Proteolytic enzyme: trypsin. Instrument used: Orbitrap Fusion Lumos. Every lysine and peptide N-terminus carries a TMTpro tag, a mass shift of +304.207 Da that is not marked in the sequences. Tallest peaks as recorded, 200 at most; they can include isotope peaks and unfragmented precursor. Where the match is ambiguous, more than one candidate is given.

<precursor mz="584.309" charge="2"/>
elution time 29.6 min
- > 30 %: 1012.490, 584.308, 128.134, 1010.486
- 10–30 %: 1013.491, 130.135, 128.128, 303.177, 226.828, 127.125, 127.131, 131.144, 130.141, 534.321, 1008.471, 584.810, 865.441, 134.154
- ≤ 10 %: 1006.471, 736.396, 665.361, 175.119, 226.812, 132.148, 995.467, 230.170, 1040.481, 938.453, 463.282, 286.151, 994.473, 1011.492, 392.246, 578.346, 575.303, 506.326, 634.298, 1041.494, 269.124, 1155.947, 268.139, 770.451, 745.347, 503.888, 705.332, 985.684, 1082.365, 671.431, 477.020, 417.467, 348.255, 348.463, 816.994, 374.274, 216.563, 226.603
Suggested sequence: SAAMAEQR
Conf.: 99%
Modified residues: only the fixed ones
Neutral mass: 1166.603 Da
Annotation: 175.119: y_1 +R, 303.177: y_2 +Q, 634.298: y_5 +MAE, 705.332: y_6 +A, 392.246: b_1 +S, 463.282: b_2 +A, 534.321: b_3 +A, 665.361: b_4 +M, 736.396: b_5 +A, 865.441: b_6 +E, 286.151: y_2-NH3, 506.326: a_3, 575.303: prec-H2O²⁺, 584.308: prec²⁺, 127.125: reporter ion, 127.131: reporter ion, 128.128: reporter ion, 128.134: reporter ion, 130.135: reporter ion, 130.141: reporter ion, 131.144: reporter ion, 132.148: reporter ion, 134.154: reporter ion, 584.810: prec²⁺ isotope